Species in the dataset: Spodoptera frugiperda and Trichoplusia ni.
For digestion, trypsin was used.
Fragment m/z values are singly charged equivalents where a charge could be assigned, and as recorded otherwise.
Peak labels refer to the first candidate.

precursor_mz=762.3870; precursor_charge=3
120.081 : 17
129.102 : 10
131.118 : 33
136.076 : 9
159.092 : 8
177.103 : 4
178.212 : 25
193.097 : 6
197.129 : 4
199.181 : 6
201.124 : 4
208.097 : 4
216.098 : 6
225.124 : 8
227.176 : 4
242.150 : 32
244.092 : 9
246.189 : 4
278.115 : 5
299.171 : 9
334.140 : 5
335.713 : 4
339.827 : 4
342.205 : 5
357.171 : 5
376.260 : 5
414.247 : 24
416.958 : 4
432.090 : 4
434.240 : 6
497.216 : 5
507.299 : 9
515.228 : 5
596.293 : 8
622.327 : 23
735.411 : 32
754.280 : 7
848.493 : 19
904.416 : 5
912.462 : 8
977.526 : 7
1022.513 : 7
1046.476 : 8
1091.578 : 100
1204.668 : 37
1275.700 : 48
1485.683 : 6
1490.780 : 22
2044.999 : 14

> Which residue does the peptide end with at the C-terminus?
K = lysine.

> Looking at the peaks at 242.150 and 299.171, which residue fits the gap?
The residue matching the gap of 57.021 is glycine (G), residue mass 57.021.

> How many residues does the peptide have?
It has 20 residues.

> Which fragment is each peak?
* 120.081 = Imm-F
* 129.102 = y1-H2O+
* 136.076 = Imm-Y
* 199.181 = internal-II-CO
* 216.098 = internal-SQ
* 225.124 = b2-NH3+
* 227.176 = internal-II
* 242.150 = b2+
* 244.092 = internal-NE
* 278.115 = internal-GYG
* 299.171 = b3+
* 334.140 = internal-GFE
* 342.205 = internal-IID
* 376.260 = y3+
* 507.299 = y4+
* 622.327 = y5+
* 735.411 = y6+
* 848.493 = y7+
* 912.462 = y16++
* 977.526 = y8+
* 1022.513 = y18++
* 1091.578 = y9+
* 1204.668 = y10+
* 1275.700 = y11+
* 1490.780 = y13+

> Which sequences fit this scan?
LQGYGFESQAINEIIDMTKK (prob. 99%)

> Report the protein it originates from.
DNA primase large subunit (LOC113501495, A0A7E5WDG2, Trichoplusia ni), residues 402 to 421.

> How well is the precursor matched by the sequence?
m/z calculated: 762.3876. Resulting error: -0.8 ppm.